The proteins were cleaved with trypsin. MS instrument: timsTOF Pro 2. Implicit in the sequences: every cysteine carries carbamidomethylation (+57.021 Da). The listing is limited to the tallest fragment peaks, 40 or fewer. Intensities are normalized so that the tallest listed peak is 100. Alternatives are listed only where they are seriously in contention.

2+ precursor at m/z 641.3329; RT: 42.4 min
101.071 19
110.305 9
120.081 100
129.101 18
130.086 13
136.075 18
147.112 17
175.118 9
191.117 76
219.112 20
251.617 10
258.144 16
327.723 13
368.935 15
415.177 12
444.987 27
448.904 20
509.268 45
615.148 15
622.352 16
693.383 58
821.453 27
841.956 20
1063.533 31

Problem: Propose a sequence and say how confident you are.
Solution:
#1 AFNQQALSFQK (prob. 0.99)

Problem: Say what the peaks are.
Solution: 120.081 -> imm. F | 191.117 -> a2 | 693.383 -> y6 | 509.268 -> y4 | 821.453 -> y7 | 219.112 -> b2 | 101.071 -> imm. Q | 129.101 -> y1-H2O | 147.112 -> y1 | 622.352 -> y5 | 258.144 -> y2-NH3 | 130.086 -> y1-NH3

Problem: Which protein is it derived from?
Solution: Uncharacterized protein (GSPATT00031027001, A0BQI1), residues 766 to 776.